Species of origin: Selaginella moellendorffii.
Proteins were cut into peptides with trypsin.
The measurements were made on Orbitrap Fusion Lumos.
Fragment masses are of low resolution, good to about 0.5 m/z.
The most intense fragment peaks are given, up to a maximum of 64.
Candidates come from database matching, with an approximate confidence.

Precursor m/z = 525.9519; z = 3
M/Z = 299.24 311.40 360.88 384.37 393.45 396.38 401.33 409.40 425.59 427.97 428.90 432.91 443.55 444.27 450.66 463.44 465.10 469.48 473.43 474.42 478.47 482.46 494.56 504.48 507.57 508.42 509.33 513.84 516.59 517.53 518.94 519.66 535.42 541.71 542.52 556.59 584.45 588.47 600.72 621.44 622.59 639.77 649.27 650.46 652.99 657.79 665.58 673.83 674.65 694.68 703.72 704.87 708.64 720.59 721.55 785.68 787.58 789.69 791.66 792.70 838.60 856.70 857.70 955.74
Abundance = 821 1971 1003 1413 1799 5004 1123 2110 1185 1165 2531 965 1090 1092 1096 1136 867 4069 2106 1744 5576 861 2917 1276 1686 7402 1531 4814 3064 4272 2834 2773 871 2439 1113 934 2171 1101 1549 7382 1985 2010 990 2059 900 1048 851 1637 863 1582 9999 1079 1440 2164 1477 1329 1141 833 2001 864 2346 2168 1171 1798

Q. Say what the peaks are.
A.
409.40 → y3
508.42 → y4
621.44 → y5
720.59 → y6
791.66 → y7
396.38 → y7++
482.46 → y9++
639.77 → y13++
703.72 → y14++
556.59 → b6
785.68 → b9
393.45 → b9++
856.70 → b10
428.90 → b10++
955.74 → b11
478.47 → b11++
584.45 → b13++
838.60 → b10-H2O
469.48 → b11-H2O++
509.33 → y4 M+1
622.59 → y5 M+1
792.70 → y7 M+1
857.70 → b10 M+1

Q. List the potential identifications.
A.
* AVQSGLGTAAVIVM(+15.99)DK: 99%

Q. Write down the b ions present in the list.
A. b6, b9, b10, b11 and b13.

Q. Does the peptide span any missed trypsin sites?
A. It has none.